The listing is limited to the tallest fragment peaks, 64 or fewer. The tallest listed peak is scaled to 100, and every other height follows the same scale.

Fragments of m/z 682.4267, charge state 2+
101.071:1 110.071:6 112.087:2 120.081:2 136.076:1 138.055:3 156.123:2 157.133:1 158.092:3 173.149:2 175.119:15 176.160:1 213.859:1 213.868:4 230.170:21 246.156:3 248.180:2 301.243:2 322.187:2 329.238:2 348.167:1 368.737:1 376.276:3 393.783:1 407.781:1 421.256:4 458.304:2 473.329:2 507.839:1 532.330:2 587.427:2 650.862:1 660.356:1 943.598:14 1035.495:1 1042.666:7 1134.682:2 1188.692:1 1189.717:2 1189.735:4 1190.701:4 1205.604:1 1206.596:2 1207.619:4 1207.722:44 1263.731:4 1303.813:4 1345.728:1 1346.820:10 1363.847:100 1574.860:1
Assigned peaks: 175.12 is y1; 322.19 is y2; 421.26 is y3; 587.43 is b1; 943.60 is b4; 1042.67 is b5; 1189.74 is b6; 158.09 is y1-NH3; 1363.85 is precursor; 101.07 is Imm-Q; 112.09 is Imm-R-NH3; 120.08 is Imm-F; 230.17 is whole tag
Candidate: [TMT6plex]-K[TMT6plex]QVEVFR (fairly confident)
PTMs: a TMT 6/10/11-plex tag on the N-terminus and a TMT 6/10/11-plex tag on K1
Precursor error: -0.0 ppm
Bonds covered: 4 of 6
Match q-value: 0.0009
Source protein: Proteasome activator complex subunit 2 (PSME2, Q9UL46)
Residues: 15-21
Protein's organism: Homo sapiens
Neutral mass: 1362.839 Da

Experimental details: Organism of origin: Homo sapiens. Conditions of this sample: material: esophageal biopsy; multiplexed: Barrett's esophagus, paired adjacent normal and non-Barrett's control biopsies. The proteins had been digested by trypsin. Analysis was carried out on Q Exactive HF-X. Fragment m/z values are singly charged equivalents where a charge could be assigned, and as recorded otherwise.